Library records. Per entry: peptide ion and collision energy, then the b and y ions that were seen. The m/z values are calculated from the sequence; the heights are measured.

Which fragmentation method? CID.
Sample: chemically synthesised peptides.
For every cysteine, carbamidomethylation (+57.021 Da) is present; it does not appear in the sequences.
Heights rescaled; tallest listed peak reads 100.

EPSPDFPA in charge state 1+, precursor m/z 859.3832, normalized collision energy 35
314.135 [3.1] (b3)
334.176 [9.4] (y3)
526.214 [6.2] (b5)
546.256 [50.0] (y5)
633.288 [15.6] (y6)
673.283 [100.0] (b6)
770.336 [3.1] (b7)

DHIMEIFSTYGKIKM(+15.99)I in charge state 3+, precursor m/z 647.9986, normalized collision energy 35
253.093 [29.2] (b2)
279.137 [25.0] (y2)
366.177 [20.8] (b3)
407.232 [4.2] (y3)
434.752 [37.5] (y7^2)
443.710 [4.2] (b7^2)
485.276 [4.2] (y8^2)
487.226 [16.7] (b8^2)
497.218 [8.3] (b4)
520.316 [16.7] (y4)
528.792 [20.8] (y9^2)
537.750 [16.7] (b9^2)
602.326 [12.5] (y10^2)
619.282 [12.5] (b10^2)
626.260 [100.0] (b5)
658.868 [8.3] (y11^2)
705.433 [33.3] (y6)
711.840 [8.3] (b12^2)
723.389 [16.7] (y12^2)
739.344 [29.2] (b6)
768.382 [16.7] (b13^2)
788.909 [66.7] (y13^2)
832.429 [20.8] (b14^2)
845.451 [79.2] (y14^2)
868.496 [29.2] (y7)
886.413 [12.5] (b7)
905.947 [12.5] (b15^2)
969.544 [8.3] (y8)
1056.576 [12.5] (y9)

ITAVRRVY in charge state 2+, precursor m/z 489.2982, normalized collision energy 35
182.081 [20.5] (y1)
215.139 [22.9] (b2)
281.150 [6.0] (y2)
286.176 [2.4] (b3)
297.180 [1.2] (y4^2)
346.714 [4.8] (y5^2)
349.227 [100.0] (b6^2)
382.232 [18.1] (y6^2)
385.245 [27.7] (b4)
398.761 [65.0] (b7^2)
432.756 [26.5] (y7^2)
437.251 [21.7] (y3)
541.346 [10.8] (b5)
593.352 [2.4] (y4)
692.420 [1.2] (y5)
697.447 [3.6] (b6)
763.457 [4.8] (y6)
796.515 [3.6] (b7)
864.505 [2.4] (y7)